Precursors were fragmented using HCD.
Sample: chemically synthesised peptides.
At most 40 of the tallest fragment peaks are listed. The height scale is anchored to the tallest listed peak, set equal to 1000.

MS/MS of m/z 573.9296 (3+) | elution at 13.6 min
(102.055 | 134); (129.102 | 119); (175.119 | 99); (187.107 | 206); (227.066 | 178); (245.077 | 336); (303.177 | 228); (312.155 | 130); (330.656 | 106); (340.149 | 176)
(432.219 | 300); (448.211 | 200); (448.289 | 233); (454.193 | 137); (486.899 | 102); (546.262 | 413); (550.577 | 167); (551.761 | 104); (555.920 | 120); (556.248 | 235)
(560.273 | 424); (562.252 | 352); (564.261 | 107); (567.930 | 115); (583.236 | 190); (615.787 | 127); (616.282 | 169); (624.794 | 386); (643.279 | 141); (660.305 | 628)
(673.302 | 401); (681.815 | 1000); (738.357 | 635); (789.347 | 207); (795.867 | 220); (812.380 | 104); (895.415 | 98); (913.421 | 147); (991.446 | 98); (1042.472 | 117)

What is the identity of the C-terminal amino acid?
Arginine, R.

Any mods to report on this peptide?
No, nothing to report.

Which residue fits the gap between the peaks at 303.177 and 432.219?
The gap is 129.042, which matches glutamate (E), residue mass 129.043.

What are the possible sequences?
{"EDLNEKTTENNEQR": "99%"}

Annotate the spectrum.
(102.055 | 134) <a1>; (129.102 | 119) <?>; (175.119 | 99) <y1>; (187.107 | 206) <?>; (227.066 | 178) <b2-H2O>; (245.077 | 336) <b2>; (303.177 | 228) <y2>; (312.155 | 130) <?>; (330.656 | 106) <y5²⁺>; (340.149 | 176) <b3-H2O>
(432.219 | 300) <y3>; (448.211 | 200) <?>; (448.289 | 233) <?>; (454.193 | 137) <b4-H2O>; (486.899 | 102) <?>; (546.262 | 413) <y4>; (550.577 | 167) <?>; (551.761 | 104) <y9-NH3²⁺>; (555.920 | 120) <?>; (556.248 | 235) <?>
(560.273 | 424) <y9²⁺>; (562.252 | 352) <?>; (564.261 | 107) <?>; (567.930 | 115) <precursor-H2O³⁺>; (583.236 | 190) <b5-H2O>; (615.787 | 127) <y10-H2O²⁺>; (616.282 | 169) <y10-NH3²⁺>; (624.794 | 386) <y10²⁺>; (643.279 | 141) <y5-NH3>; (660.305 | 628) <y5>
(673.302 | 401) <y11-NH3²⁺>; (681.815 | 1000) <y11²⁺>; (738.357 | 635) <y12²⁺>; (789.347 | 207) <y6>; (795.867 | 220) <y13²⁺>; (812.380 | 104) <b7-H2O>; (895.415 | 98) <?>; (913.421 | 147) <b8-H2O>; (991.446 | 98) <y8>; (1042.472 | 117) <b9-H2O>